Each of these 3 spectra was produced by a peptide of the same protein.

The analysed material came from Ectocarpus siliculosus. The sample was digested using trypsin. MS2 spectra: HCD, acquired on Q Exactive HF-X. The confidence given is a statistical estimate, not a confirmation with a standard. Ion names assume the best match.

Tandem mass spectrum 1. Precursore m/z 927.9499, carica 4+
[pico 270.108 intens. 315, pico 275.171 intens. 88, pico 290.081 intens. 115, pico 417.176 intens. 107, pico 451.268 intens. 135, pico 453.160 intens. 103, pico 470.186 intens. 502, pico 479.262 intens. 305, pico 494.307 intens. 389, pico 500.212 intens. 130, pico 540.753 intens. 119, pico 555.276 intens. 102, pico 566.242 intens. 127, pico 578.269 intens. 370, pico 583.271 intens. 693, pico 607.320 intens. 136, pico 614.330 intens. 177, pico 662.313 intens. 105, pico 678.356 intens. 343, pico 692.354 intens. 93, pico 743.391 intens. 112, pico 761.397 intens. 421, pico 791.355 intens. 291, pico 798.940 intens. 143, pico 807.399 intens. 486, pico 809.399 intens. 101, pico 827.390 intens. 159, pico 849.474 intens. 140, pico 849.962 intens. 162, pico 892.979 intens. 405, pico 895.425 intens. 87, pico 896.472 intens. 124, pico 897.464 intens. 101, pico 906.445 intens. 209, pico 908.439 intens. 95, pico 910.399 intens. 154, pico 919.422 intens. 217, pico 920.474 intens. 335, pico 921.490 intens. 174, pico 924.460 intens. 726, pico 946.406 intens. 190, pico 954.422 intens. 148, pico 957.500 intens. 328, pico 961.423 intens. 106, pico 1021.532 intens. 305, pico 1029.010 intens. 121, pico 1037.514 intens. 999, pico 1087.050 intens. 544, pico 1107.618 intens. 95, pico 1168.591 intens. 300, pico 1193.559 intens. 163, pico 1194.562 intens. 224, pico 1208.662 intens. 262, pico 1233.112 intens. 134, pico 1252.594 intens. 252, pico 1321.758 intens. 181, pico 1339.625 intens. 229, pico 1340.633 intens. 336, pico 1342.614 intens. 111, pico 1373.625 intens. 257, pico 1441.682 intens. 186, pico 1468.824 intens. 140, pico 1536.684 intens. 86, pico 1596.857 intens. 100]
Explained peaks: y4+ (494.307), y9+ (1107.618), y10+ +T (1208.662), y11+ +L (1321.758), y12+ +F (1468.824), y14+ +GA (1596.857), y14++ (798.940), y15++ +T (849.474), y16++ +S (892.979), y17++ +E (957.500), y18++ +C[Carbamidomethyl] (1037.514), y19++ +V (1087.050), y20++ +Y (1168.591), y21++ +E (1233.112), y26++ (1441.682), b4+ (470.186), b5+ +I (583.271), b7+ +PF (827.390), b13+ (1373.625), b14+ +Y (1536.684), y18-NH3++ (1029.010), b4-NH3+ (453.160), b5-NH3+ (566.242), b6-H2O+ (662.313), a5+ (555.276), int(C[Carbamidomethyl]E) (290.081)
Suggested sequence: NPEEIPFTSTGAEYVC[Carbamidomethyl]ESTGAFLTEEKVQPHLK
Certainty: very high

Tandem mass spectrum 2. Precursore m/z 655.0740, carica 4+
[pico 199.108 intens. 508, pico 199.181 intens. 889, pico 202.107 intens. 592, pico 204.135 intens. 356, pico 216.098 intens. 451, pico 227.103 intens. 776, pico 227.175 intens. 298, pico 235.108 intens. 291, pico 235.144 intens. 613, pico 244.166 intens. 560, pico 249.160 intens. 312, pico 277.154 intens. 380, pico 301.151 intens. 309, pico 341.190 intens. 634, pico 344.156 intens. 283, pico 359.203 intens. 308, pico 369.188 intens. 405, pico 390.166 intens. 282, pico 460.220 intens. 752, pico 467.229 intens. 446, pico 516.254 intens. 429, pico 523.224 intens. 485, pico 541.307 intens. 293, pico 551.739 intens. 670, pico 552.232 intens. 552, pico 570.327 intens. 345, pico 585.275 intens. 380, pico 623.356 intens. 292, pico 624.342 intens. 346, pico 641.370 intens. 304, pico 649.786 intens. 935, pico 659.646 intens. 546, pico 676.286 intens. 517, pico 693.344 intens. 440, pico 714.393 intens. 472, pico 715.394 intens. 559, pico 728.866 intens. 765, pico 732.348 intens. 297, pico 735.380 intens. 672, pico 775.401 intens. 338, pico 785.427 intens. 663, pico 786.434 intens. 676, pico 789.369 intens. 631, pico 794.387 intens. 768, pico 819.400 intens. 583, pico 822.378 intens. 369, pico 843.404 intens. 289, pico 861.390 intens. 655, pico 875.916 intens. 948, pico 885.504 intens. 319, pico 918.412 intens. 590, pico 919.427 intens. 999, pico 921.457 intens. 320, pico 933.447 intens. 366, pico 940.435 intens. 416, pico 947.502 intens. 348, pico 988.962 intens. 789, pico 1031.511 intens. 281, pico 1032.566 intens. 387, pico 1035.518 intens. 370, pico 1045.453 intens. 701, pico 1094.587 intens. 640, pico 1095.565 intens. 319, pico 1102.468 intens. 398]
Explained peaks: y2+ +GK (204.135), y3+ +H (341.190), y5+ +TV (541.307), y7+ +YD (819.400), y8+ +K (947.502), y11++ +YQF (693.344), y12++ +A (728.866), y13++ +M (794.387), y14++ +Y (875.916), y15++ +E (940.435), y16++ +P (988.962), y16+++ (659.646), b2+ +LI (227.175), b6+ (570.327), b7+ +A (641.370), b7-H2O+ (623.356), b7-NH3+ (624.342), a2+ (199.181), int(TGAA) (301.151), int(NTGA) (344.156), int(PEY) (390.166)
Suggested sequence: LINTGAAPEYMAYQFKYDTVHGK
Certainty: very high

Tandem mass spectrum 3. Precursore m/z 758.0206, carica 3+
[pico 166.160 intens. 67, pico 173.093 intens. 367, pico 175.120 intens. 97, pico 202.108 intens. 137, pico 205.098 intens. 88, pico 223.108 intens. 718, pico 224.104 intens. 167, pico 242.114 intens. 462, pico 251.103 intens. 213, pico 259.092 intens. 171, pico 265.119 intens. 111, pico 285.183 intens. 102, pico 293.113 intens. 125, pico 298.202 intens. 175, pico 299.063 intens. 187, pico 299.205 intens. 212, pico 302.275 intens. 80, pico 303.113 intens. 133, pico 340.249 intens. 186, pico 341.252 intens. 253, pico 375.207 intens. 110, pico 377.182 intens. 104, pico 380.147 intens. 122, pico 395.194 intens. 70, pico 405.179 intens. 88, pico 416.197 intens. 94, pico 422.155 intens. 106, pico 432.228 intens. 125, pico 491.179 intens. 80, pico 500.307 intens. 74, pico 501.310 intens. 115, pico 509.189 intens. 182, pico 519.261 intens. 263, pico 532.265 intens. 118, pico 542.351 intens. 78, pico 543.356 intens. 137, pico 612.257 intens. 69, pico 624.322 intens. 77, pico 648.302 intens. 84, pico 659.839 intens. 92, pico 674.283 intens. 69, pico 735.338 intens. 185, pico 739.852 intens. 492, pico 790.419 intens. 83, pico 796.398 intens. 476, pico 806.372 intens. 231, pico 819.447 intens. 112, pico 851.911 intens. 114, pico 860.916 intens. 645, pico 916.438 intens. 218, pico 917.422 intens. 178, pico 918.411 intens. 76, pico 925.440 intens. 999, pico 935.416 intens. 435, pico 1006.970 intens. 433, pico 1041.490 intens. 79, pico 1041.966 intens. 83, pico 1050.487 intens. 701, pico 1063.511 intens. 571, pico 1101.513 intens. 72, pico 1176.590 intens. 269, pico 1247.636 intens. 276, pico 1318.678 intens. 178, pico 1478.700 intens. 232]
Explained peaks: y3+ +PMK (375.207), y4+ +G (432.228), y5+ +S (519.261), y6+ +E (648.302), y7+ +S (735.338), y8+ +A (806.372), y9+ +E (935.416), y10+ +K (1063.511), y10++ (532.265), y11+ +I (1176.590), y12+ +A (1247.636), y12++ (624.322), y13+ +A (1318.678), y13++ (659.839), y14+ +C[Carbamidomethyl] (1478.700), y14++ (739.852), y15++ +I (796.398), y16++ +E (860.916), y17++ +E (925.440), y18++ +Y (1006.970), y19++ +S (1050.487), b2+ +AT (173.093), y16-H2O++ (851.911), y17-H2O++ (916.438), y19-H2O++ (1041.490), y19-NH3++ (1041.966), b3-H2O+ (242.114), b4-H2O+ (405.179), int(SY-CO) (223.108), int(SY) (251.103), int(EE) (259.092), int(YE-CO) (265.119), int(YE) (293.113), int(C[Carbamidomethyl]AA) (303.113), int(SYE) (380.147), int(IC[Carbamidomethyl]AA) (416.197), int(YEE) (422.155), int(SYEE) (509.189)
Suggested sequence: ATSYEEIC[Carbamidomethyl]AAIKEASESGPMK
Certainty: very high

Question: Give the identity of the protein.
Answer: Glyceraldehyde-3-phosphate dehydrogenase (GAP, D7FSU9).

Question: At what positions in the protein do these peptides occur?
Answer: LINTGAAPEYMAYQFKYDTVHGK (74-96), NPEEIPFTSTGAEYVCESTGAFLTEEKVQPHLK (122-154), ATSYEEICAAIKEASESGPMK (294-314).

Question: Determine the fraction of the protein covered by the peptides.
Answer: The covered part amounts to 77 of 385 residues (20%).